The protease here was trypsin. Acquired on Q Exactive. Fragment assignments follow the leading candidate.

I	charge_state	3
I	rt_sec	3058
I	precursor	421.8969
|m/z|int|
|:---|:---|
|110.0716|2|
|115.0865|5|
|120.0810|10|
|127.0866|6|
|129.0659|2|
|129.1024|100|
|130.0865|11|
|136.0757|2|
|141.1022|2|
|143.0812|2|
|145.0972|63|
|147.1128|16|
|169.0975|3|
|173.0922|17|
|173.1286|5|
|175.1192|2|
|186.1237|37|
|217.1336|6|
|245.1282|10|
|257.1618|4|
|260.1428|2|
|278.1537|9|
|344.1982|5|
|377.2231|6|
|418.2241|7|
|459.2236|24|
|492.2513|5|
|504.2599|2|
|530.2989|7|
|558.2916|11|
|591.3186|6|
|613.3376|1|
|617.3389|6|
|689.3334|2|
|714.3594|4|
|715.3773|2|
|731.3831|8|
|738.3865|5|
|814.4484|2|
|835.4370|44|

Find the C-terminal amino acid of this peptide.
K, lysine.

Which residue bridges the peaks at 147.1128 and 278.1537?
Between the peaks lies a gap of 131.0409, matching methionine (M), for which the residue mass is 131.0405.

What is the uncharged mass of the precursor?
Neutral mass = 3 × (m/z − 1.00728) = 1262.669 Da.

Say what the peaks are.
147.1128 (y1) | 278.1537 (y2) | 377.2231 (y3) | 492.2513 (y4) | 591.3186 (y5) | 738.3865 (y6) | 835.4370 (y7) | 418.2241 (y7++) | 173.0922 (b2) | 129.1024 (y1-H2O) | 130.0865 (y1-NH3) | 260.1428 (y2-H2O) | 145.0972 (a2) | 115.0865 (internal-AA-CO) | 129.0659 (internal-AG) | 143.0812 (internal-AA) | 186.1237 (internal-GK) | 217.1336 (internal-PF-CO) | 245.1282 (internal-PF) | 257.1618 (internal-AGK) | 344.1982 (internal-PFV) | 459.2236 (internal-PFVD) | 558.2916 (internal-PFVDV) | 689.3334 (internal-PFVDVM) | 120.0810 (imm. F)

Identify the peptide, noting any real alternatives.
TAAGKPFVDVMK [99%]